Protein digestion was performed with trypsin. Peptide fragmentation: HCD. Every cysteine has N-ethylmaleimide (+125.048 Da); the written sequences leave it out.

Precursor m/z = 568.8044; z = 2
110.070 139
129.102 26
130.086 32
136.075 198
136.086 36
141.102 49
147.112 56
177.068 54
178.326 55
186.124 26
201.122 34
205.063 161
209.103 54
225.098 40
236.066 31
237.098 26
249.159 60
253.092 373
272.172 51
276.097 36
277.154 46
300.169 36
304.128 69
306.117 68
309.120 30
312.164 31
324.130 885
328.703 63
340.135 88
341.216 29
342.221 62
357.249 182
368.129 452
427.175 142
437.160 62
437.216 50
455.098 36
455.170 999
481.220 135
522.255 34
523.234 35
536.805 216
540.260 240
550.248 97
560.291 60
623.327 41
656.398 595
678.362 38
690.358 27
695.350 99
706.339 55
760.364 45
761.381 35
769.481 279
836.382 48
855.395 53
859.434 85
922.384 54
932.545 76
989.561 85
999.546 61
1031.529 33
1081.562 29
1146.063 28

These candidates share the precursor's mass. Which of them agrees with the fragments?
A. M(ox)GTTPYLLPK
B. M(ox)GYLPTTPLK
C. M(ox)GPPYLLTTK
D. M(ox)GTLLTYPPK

The answer is M(ox)GYLPTTPLK, option B. Per candidate, the matched b and y ions number 6 for A, 10 for B, 4 for C and 6 for D.

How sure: 99%
Annotation: 147.112 (y1), 357.249 (y3), 656.398 (y6), 328.703 (y6++), 769.481 (y7), 932.545 (y8), 989.561 (y9), 205.063 (b2), 368.129 (b3), 481.220 (b4), 129.102 (y1-H2O), 130.086 (y1-NH3), 304.128 (b3-CH4SO), 177.068 (a2), 340.135 (a3), 536.805 (parent-CH4SO++), 560.291 (parent-NH3++), 136.075 (imm Y)